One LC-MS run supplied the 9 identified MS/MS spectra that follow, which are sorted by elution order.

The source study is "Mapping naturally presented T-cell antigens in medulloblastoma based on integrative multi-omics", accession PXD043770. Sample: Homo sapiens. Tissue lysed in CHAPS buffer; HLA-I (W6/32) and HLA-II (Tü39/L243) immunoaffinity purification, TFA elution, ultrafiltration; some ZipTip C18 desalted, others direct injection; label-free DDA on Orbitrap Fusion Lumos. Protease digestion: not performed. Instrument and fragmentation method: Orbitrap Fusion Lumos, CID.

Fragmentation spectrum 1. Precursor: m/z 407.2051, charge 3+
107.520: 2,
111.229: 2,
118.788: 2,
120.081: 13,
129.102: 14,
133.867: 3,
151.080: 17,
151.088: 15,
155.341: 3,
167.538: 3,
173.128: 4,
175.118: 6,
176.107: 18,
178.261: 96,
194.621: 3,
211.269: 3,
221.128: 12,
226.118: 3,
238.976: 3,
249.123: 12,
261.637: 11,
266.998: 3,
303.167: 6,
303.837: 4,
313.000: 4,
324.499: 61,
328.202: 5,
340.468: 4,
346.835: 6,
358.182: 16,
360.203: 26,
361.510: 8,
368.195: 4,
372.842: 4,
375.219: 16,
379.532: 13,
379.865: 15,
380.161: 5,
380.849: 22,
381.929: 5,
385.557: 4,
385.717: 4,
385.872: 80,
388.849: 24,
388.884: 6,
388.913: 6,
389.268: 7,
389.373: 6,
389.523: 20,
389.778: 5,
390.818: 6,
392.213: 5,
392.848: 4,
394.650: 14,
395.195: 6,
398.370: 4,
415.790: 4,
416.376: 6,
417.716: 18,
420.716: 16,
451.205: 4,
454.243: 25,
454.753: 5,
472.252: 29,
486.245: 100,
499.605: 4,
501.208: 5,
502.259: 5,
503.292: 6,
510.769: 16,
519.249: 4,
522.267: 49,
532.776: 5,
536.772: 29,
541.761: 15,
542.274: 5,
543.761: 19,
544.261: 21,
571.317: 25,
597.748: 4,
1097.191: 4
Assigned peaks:
175.118  y1 +R
360.203  y5 2+
417.716  y6 2+ +D
486.245  y7 2+ +H
324.499  y7 3+
536.772  y8 2+ +T
249.123  b2 +FT
501.208  b4 +HD
328.202  y5-CH4SO 2+
385.717  y6-CH4SO 2+
454.243  y7-CH4SO 2+
221.128  a2
358.182  a3
385.872  prec-CH4SO 3+
120.081  immonium F
Possible identities: {"FTHDQIM[+15.9949]RR": 0.99}
PTMs: oxidation on M7
Calculated mass: 1218.5928 Da
Mass error: +0.6 ppm
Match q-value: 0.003

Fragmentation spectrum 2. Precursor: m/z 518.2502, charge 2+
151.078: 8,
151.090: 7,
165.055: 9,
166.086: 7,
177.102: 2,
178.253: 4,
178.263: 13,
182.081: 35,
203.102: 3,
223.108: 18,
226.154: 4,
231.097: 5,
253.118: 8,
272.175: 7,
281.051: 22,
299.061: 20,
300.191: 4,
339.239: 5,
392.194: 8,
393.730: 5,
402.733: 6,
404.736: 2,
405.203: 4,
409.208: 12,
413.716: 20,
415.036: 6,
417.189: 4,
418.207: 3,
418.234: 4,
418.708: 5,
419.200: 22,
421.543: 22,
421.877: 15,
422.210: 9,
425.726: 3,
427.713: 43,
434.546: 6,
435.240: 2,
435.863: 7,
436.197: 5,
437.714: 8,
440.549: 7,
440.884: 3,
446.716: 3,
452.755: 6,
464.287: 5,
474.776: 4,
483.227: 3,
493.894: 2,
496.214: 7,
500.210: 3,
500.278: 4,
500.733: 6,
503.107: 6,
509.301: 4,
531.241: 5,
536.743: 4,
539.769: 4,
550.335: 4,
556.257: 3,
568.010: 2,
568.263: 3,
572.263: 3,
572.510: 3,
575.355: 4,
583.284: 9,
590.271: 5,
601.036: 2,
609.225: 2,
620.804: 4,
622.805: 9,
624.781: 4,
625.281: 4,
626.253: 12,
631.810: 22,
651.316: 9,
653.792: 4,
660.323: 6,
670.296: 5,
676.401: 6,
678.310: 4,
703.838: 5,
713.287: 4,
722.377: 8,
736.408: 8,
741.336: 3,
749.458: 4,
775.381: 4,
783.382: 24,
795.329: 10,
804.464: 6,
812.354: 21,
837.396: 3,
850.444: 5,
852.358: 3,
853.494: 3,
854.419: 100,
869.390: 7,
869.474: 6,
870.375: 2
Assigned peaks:
182.081  y1 +Y
253.118  y2 +A
556.257  b5
670.296  b6 +N
783.382  b7 +L
392.194  b7 2+
854.419  b8 +A
427.713  b8 2+
837.396  b8-NH3
418.708  b8-H2O 2+
419.200  b8-NH3 2+
Possible identities: {"AM[+15.9949]SHLNLAY": 0.98}
PTMs: oxidation on M2
Calculated mass: 1034.4855 Da
Mass error: +0.3 ppm
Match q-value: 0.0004
Organism: Homo sapiens

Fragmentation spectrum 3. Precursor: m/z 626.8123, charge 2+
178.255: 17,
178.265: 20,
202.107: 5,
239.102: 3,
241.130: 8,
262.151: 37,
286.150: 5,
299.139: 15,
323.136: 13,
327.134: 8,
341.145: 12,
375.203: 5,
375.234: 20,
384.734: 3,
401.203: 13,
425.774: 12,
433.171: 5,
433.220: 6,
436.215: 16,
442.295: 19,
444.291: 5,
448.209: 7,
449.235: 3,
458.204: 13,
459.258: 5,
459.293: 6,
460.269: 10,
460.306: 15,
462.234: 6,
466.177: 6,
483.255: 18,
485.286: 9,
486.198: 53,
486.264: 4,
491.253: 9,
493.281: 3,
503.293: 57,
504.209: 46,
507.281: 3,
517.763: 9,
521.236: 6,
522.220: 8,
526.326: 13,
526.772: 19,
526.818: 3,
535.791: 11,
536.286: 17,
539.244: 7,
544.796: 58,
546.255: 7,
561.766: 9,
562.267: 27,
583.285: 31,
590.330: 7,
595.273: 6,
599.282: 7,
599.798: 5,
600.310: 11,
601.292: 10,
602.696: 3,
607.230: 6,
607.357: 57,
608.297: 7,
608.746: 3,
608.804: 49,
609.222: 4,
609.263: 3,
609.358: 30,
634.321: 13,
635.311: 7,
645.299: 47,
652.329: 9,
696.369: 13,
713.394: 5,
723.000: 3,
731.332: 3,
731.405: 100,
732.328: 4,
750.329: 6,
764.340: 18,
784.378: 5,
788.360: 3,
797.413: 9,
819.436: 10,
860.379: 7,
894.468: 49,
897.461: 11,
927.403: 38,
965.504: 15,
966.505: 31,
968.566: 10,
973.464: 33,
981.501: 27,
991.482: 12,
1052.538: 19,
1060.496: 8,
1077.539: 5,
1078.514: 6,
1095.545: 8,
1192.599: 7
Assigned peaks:
262.151  y2 +SR
375.234  y3 +I
503.293  y4 +Q
731.405  y6 +LD
894.468  y7 +Y
981.501  y8 +S
491.253  y8 2+
1052.538  y9 +A
526.772  y9 2+
522.220  b5
750.329  b7 +LD
991.482  b9 +QI
1078.514  b10 +S
485.286  y4-H2O
486.264  y4-NH3
600.310  y5-H2O
601.292  y5-NH3
713.394  y6-H2O
517.763  y9-H2O 2+
341.145  b4-H2O
504.209  b5-H2O
860.379  b8-H2O
973.464  b9-H2O
1060.496  b10-H2O
Possible identities: {"EAASYLDQISR": 0.99}
PTMs: none
Calculated mass: 1251.6095 Da
Mass error: +0.4 ppm
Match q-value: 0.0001
Organism: Homo sapiens
Likely co-fragmented peptide: REFPDRLVGY, 2+, precursor 626.33. Ions: y2 239.102, b2 286.150, b3 433.220, y5 607.357, b5 645.299, y7 819.436, y8 966.505, y9 1095.545

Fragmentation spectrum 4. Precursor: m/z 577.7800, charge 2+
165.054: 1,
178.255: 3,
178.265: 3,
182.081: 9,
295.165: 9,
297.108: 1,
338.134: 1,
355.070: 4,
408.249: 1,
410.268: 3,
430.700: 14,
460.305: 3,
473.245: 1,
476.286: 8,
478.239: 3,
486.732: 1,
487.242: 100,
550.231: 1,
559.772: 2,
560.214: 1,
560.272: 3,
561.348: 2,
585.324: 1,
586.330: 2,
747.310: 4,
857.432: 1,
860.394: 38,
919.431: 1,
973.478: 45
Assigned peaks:
182.081  y1 +Y
295.165  y2 +L
408.249  y3 +L
747.310  b6
860.394  b7 +L
430.700  b7 2+
973.478  b8 +L
487.242  b8 2+
478.239  b8-H2O 2+
Possible identities: {"HFDSPYLLY": 0.90}
PTMs: none
Calculated mass: 1153.5444 Da
Mass error: +0.9 ppm
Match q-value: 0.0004
Organism: Homo sapiens

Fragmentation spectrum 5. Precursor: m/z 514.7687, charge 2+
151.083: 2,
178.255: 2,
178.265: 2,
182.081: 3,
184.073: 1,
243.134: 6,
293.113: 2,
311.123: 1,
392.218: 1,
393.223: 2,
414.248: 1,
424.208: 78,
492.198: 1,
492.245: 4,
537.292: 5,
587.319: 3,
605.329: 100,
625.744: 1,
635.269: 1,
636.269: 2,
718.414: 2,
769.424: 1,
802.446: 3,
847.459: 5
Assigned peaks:
182.081  y1 +Y
311.123  y2 +E
424.208  y3 +L
537.292  y4 +I
492.245  b5
605.329  b6 +I
718.414  b7 +L
847.459  b8 +E
293.113  y2-H2O
587.319  b6-H2O
243.134  LE internal
Possible identities: {"VYSAAILEY": 0.99}
PTMs: none
Calculated mass: 1027.5226 Da
Mass error: +0.2 ppm
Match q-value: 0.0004

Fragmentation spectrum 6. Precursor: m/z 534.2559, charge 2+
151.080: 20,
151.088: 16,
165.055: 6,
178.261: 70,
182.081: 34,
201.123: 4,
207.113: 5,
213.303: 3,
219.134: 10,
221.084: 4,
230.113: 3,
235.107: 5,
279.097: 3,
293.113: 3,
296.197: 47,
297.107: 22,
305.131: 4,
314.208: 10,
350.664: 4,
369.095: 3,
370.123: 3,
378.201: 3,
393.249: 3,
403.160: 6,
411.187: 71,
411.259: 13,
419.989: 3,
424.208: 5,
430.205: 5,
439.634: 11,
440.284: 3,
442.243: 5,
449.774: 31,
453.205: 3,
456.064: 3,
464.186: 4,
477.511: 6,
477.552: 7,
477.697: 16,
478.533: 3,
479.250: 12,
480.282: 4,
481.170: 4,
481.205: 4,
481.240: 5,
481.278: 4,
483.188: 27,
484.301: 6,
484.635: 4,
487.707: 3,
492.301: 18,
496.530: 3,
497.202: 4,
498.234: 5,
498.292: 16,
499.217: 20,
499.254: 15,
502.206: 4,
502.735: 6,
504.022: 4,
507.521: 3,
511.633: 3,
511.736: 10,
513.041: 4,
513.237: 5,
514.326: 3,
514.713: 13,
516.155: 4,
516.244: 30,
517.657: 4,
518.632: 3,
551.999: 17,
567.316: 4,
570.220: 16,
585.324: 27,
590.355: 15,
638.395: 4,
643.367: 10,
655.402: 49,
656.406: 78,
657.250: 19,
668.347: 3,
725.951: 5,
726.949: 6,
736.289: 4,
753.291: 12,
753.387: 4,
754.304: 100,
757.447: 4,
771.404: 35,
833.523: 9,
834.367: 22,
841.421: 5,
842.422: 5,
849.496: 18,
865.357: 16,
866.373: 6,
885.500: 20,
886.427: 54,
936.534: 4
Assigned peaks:
182.081  y1 +Y
570.220  y4 +DWS
657.250  y5 +S
754.304  y6 +P
201.123  b2 +VT
314.208  b3 +L
411.259  b4 +P
498.292  b5 +S
886.427  b8 +DWS
736.289  y6-H2O
296.197  b3-H2O
393.249  b4-H2O
480.282  b5-H2O
Possible identities: {"VTLPSDWSY": 0.98}
PTMs: none
Calculated mass: 1066.4971 Da
Mass error: +0.1 ppm
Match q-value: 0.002
Organism: Homo sapiens
Likely co-fragmented peptide: FSFVRVISL, 2+, precursor 534.32. Ions: y2 219.134, b2 235.107, b4 481.240, y7 833.523, b7 849.496, b8 936.534

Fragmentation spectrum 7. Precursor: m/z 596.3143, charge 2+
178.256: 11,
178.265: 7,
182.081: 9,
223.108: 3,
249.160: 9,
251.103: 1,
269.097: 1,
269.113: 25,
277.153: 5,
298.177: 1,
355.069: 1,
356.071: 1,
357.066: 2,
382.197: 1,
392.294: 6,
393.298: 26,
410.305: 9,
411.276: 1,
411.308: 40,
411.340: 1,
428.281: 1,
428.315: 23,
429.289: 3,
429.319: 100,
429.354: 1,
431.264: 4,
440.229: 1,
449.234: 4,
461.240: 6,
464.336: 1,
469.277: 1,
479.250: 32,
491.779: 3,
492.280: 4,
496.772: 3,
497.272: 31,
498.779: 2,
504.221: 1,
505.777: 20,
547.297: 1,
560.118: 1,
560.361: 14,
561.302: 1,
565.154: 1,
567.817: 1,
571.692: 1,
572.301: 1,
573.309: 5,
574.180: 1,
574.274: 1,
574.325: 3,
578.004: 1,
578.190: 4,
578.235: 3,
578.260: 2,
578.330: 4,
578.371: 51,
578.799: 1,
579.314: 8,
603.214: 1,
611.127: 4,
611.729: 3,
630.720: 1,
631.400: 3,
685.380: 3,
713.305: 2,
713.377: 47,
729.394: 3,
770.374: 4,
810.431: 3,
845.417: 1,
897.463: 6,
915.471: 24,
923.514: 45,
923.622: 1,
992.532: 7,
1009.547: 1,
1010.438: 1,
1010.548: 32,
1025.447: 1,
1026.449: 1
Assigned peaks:
182.081  y1 +Y
269.113  y2 +S
382.197  y3 +L
479.250  y4 +P
729.394  y6 +HI
915.471  y7 +W
277.153  b2 +YL
713.377  b5 +WHI
810.431  b6 +P
923.514  b7 +L
1010.548  b8 +S
505.777  b8 2+
251.103  y2-H2O
461.240  y4-H2O
574.325  y5-H2O
897.463  y7-H2O
449.234  y7-H2O 2+
992.532  b8-H2O
496.772  b8-H2O 2+
249.160  a2
685.380  a5
298.177  PLS internal
Possible identities: {"YLWHIPLSY": 0.99}
PTMs: none
Calculated mass: 1190.6124 Da
Mass error: +1.4 ppm
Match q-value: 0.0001
Organism: Homo sapiens

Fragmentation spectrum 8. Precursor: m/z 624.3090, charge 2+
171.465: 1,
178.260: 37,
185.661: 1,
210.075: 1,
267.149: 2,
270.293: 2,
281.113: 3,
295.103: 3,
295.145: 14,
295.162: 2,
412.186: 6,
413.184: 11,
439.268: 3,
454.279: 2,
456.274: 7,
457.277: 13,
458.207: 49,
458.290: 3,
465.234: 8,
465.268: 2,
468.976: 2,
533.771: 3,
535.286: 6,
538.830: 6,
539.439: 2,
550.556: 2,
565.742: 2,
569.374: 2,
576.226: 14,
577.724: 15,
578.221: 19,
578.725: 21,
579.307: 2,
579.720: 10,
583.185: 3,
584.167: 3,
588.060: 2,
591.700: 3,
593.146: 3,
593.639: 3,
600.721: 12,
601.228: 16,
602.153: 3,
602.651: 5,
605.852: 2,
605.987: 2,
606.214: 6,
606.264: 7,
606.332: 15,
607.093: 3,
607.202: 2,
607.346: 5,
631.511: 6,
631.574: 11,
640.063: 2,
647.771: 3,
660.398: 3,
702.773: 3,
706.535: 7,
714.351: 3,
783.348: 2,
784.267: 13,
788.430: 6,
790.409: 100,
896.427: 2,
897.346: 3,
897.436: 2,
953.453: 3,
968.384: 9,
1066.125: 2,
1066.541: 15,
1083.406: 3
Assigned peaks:
295.162  y2 +LY
465.268  y4 +IG
579.307  y5 +N
790.409  y8 +PGG
295.145  b2 +FF
458.207  b3 +Y
783.348  b7
896.427  b8 +I
953.453  b9 +G
1066.541  b10 +L
267.149  a2
897.436  b8 M+1
Possible identities: {"FFYPGGNIGLY": 0.99}
PTMs: none
Calculated mass: 1246.6023 Da
Mass error: +1.0 ppm
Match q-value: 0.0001
Organism: Homo sapiens

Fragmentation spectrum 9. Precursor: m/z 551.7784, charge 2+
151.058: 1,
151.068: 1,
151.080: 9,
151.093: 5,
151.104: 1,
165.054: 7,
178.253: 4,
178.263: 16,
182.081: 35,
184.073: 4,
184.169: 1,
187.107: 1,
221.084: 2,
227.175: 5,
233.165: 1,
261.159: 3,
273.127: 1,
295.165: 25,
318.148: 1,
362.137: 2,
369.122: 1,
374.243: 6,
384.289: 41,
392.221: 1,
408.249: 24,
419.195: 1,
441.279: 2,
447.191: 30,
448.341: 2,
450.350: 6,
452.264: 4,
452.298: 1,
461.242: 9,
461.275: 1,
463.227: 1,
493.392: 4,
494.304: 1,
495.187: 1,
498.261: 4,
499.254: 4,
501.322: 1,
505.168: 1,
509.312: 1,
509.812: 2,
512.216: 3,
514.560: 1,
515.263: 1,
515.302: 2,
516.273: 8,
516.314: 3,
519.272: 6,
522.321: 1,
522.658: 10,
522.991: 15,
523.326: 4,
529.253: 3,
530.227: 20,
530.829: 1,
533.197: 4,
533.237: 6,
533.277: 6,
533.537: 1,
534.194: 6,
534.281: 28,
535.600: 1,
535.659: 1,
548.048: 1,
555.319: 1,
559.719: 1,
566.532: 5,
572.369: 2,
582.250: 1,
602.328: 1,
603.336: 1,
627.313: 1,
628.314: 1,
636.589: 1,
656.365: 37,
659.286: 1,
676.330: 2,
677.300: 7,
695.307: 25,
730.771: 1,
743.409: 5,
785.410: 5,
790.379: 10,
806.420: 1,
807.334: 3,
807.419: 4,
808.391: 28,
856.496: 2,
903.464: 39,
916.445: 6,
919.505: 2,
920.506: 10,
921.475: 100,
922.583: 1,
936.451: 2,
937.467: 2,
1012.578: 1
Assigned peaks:
182.081  y1 +Y
295.165  y2 +L
408.249  y3 +L
555.319  y4 +F
656.365  y5 +T
785.410  y6 +E
916.445  y7 +M
187.107  b2 +SV
318.148  b3 +M
447.191  b4 +E
695.307  b6 +TF
808.391  b7 +L
921.475  b8 +L
530.227  b5-H2O
677.300  b6-H2O
790.379  b7-H2O
903.464  b8-H2O
419.195  a4
227.175  LL internal
233.165  FL-CO internal
261.159  FL internal
362.137  MET internal
374.243  FLL internal
Possible identities: {"SVMETFLLY": 0.99}
PTMs: none
Calculated mass: 1101.5416 Da
Mass error: +0.6 ppm
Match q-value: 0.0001
Organism: Homo sapiens
Likely co-fragmented peptide: NVFIQGFLY, 2+, precursor 550.79. Ions: y4 499.254, b5 602.328, y5 627.313, b7 806.420, b8 919.505